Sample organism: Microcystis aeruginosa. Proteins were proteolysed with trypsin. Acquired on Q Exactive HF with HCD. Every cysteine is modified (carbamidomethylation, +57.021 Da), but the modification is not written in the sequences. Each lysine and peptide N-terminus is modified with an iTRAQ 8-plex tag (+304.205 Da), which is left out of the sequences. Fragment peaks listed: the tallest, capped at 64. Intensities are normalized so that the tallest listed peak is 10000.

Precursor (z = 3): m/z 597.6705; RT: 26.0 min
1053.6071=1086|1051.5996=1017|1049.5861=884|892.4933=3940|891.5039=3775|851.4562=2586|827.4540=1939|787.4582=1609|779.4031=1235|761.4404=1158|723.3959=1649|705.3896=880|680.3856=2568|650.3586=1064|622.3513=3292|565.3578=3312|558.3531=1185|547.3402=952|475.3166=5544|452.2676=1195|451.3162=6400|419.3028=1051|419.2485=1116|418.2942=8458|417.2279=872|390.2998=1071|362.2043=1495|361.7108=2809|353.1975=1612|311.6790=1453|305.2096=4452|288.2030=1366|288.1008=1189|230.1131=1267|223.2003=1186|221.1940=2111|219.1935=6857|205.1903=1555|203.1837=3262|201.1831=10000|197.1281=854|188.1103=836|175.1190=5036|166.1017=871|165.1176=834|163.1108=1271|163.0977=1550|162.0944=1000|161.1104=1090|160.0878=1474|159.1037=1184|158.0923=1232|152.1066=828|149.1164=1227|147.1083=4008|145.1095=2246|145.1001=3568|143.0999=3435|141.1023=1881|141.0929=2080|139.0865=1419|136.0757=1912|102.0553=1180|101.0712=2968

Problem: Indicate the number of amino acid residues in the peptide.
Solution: Length: 10 residues.

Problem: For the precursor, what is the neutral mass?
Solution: The calculation (m/z − 1.00728) × 3 returns 1789.990 Da.

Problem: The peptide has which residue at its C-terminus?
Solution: Lysine, symbol K.

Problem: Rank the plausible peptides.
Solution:
1) LGM(ox)TQIFDNK, probability 99%

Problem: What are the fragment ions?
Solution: 101.0712 (imm. Q), 305.2096 (tag ion), 390.2998 (a1), 418.2942 (b1), 451.3162 (y1), 475.3166 (b2), 558.3531 (b3-CH4SO), 565.3578 (y2), 622.3513 (b3), 680.3856 (y3), 705.3896 (b4-H2O), 723.3959 (b4), 787.4582 (b5-CH4SO), 827.4540 (y4), 851.4562 (b5)

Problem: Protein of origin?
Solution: Large ribosomal subunit protein uL3 (rplC, B0JI03), residues 10 to 19.

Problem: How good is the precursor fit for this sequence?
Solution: m/z (calc) = 597.6692; error = +2.2 ppm.

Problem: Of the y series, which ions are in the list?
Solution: y1, y2, y3 and y4.